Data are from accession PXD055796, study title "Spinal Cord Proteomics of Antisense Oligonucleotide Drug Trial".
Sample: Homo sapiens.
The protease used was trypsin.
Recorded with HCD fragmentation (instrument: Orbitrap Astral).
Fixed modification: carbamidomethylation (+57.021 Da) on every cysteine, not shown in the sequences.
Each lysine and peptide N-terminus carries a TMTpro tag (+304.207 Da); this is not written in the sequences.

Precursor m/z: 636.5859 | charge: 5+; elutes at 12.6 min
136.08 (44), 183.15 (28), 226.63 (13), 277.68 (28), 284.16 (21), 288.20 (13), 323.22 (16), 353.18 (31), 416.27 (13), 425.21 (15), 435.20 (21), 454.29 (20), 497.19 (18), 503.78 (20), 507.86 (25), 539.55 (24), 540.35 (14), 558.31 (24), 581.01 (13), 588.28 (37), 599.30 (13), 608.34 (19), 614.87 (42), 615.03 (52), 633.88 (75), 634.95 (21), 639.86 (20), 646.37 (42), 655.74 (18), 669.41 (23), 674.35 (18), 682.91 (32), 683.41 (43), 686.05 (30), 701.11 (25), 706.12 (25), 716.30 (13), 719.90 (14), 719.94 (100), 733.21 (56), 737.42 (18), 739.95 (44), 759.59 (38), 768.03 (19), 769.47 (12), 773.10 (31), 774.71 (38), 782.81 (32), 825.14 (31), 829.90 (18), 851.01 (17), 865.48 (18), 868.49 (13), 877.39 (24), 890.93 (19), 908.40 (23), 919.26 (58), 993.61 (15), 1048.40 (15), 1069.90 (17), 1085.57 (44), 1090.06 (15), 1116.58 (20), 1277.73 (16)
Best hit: MKPLMGVIYVPLTDKEK
Estimated confidence: 0.90
Intensity explained: 22%; Backbone bonds with an ion: 6 of 16; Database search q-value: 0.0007; From protein: Protein-L-isoaspartate(D-aspartate) O-methyltransferase (PCMT1, P22061); Neutral mass: 3177.893 Da
Explained peaks: 136.08 imm. Y, 614.87 y(5) 2+, 633.88 b(6) 2+, 683.41 b(7) 2+, 719.94 y(7) 2+, 739.95 b(8) 2+, 769.47 y(8) 2+, 851.01 y(9) 2+